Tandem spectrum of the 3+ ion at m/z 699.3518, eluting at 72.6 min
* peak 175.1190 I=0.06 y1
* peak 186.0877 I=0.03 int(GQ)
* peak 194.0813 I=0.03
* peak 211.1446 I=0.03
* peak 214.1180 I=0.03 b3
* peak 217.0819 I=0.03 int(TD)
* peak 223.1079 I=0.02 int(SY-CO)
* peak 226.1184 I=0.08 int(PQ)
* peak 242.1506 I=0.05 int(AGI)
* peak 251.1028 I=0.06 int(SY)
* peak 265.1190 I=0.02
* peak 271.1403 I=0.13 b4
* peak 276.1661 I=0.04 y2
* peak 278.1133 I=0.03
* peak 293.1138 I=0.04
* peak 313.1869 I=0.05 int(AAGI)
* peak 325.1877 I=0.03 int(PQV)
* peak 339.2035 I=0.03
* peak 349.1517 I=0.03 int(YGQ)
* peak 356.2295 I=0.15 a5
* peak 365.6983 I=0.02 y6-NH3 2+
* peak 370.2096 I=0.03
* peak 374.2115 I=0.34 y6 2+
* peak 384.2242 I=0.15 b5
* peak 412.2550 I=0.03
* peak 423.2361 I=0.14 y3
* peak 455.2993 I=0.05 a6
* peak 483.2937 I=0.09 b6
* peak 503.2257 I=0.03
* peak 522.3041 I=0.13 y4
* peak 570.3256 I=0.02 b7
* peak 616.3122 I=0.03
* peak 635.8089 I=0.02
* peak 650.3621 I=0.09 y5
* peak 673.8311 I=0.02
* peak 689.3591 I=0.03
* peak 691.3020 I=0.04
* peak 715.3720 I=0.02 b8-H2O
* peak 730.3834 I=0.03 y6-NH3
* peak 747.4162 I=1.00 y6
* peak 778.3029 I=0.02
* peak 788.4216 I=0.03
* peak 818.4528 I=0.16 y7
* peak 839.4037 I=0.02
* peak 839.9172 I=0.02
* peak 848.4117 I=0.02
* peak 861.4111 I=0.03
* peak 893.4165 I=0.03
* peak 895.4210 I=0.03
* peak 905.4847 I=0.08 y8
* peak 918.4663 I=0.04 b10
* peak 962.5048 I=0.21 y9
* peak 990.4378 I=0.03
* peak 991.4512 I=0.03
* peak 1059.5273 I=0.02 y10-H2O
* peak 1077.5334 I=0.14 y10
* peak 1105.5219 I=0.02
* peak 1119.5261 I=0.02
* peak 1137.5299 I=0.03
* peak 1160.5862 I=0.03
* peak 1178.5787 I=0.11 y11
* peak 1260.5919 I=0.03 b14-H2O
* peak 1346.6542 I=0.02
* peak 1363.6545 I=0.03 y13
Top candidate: AAAGIVSYGQTDGSAPQVFTR (very high)
Monoisotopic mass: 2095.0334 Da
Cleavages seen: 17 of 20
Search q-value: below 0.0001
From protein: Granzyme C (Gzmc, P08882)
Position in protein: 213-233
Taxon: Mus musculus
Order not fixed by the main ion series: G9-Q10

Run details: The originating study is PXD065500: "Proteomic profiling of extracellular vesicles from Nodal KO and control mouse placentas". Source species: Mus musculus. The sample: material: placental extracellular vesicles; time: embryonic day 10.5; extract: size exclusion chromatography EVs, gel band. Proteins were subjected to digestion with trypsin. The instrument in this experiment was Orbitrap Fusion.